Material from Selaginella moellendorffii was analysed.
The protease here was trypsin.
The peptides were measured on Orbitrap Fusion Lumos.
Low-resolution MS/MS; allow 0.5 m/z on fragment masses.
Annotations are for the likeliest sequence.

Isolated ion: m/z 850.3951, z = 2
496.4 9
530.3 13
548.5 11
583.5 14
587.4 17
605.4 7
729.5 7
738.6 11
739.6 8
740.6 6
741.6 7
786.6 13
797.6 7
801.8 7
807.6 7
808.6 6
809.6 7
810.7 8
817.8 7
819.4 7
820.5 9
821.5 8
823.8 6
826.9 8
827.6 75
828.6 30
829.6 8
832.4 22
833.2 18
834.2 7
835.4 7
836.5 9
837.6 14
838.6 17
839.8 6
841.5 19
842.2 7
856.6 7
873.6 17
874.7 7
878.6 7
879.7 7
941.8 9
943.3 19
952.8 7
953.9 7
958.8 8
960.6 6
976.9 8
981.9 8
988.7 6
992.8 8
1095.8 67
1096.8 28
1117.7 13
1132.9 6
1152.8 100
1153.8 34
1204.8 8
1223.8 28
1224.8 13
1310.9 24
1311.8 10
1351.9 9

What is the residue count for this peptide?
It has 18 residues.

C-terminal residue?
R (arginine).

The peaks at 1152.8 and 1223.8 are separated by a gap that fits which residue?
Delta = 71.0; match: alanine (A) (residue mass 71.0).

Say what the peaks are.
496.4 -> y4, 530.3 -> b7-H2O, 548.5 -> b7, 583.5 -> y5, 587.4 -> b8-H2O, 605.4 -> b8, 729.5 -> y14^2+, 741.6 -> b10-H2O, 786.6 -> y16^2+, 809.6 -> y7-H2O, 827.6 -> y7, 828.6 -> y7 isotope, 841.5 -> precursor-H2O^2+, 856.6 -> b11-NH3, 873.6 -> b11, 874.7 -> b11 isotope, 941.8 -> y8, 1095.8 -> y10, 1096.8 -> y10 isotope, 1117.7 -> b13, 1152.8 -> y11, 1153.8 -> y11 isotope, 1204.8 -> b14, 1223.8 -> y12, 1224.8 -> y12 isotope, 1310.9 -> y13, 1311.8 -> y13 isotope, 1351.9 -> b15

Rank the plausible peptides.
GAGGFSAGPGNPFSFSSR
Conf.: secure, 99%
Also possible: none in contention

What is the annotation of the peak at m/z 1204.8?
m/z 1204.8 is identified as b14, representing the first 14 residues (GAGGFSAGPGNPFS), charge 1+.

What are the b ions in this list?
b7, b8, b11, b13, b14 and b15.

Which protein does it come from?
Uncharacterized protein (SELMODRAFT_175507, D8RYW5), residues 161 to 178.

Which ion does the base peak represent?
m/z 1152.8 represents y11, namely the last 11 residues (GPGNPFSFSSR), charge 1+.